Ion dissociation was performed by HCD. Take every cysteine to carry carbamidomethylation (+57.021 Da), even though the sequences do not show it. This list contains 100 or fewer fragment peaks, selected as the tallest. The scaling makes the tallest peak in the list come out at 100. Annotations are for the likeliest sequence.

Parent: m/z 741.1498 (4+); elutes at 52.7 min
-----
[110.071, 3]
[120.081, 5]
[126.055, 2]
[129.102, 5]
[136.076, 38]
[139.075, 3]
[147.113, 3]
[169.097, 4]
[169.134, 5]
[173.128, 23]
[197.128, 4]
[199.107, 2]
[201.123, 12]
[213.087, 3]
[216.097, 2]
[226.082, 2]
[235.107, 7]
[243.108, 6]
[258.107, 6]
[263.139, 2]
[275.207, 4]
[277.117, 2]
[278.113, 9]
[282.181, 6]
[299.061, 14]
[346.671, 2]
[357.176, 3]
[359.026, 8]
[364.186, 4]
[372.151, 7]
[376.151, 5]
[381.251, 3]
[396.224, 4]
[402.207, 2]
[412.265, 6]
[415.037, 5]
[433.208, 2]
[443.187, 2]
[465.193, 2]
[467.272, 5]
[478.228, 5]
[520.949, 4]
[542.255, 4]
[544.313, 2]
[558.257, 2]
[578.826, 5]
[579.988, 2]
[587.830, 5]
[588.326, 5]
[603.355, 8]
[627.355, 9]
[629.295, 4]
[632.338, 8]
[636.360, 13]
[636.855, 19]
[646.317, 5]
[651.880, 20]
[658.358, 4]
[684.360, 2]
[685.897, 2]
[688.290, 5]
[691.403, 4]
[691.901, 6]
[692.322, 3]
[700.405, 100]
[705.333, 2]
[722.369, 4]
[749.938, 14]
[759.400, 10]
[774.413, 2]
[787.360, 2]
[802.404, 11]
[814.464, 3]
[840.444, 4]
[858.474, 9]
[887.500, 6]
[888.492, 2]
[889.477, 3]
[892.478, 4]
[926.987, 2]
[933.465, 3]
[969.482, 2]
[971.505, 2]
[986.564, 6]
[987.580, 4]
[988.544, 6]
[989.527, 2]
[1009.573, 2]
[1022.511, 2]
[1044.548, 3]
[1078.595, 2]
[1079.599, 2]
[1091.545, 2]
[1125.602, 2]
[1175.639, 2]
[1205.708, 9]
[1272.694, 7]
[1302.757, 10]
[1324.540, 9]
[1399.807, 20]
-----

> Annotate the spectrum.
y1 +K = 147.113; y2 +K = 275.207; y3 +H = 412.265; y8 = 1009.573; y10 +PV = 1205.708; y10^2 = 603.355; y11 +P = 1302.757; y11^2 = 651.880; y12 +P = 1399.807; y12^2 = 700.405; y12^3 = 467.272; y13^2 +V = 749.938; y14^2 +E = 814.464; b2 +SL = 201.123; b3 +Y = 364.186; b4 +N = 478.228; b6 +PA = 646.317; b7 +I = 759.400; b8 +V = 858.474; y1-H2O = 129.102; y12-H2O^2 = 691.403; y12-NH3^2 = 691.901; y16-NH3^2 = 926.987; b5-NH3 = 558.257; b6-NH3 = 629.295; a2 = 173.128; int. PA = 169.097; int. VP-CO = 169.134; int. VP = 197.128; int. YA = 235.107; int. NQ = 243.108; int. QE = 258.107; int. VY = 263.139; int. YN = 278.113; int. PAI = 282.181; int. QEV = 357.176; int. NQE = 372.151; int. PAIV = 381.251; int. NPAI = 396.224; int. ANQE = 443.187; int. PAIVY = 544.313; immonium H = 110.071; immonium Y = 136.076

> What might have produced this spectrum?
SLYNPAIVYANQEVPPPVEQQLVHKK
Match confidence: secure, 99%

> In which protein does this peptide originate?
Chondroitin sulfate N-acetylgalactosaminyltransferase 2 (CSGALNACT2, Q8N6G5), residues 397 to 422.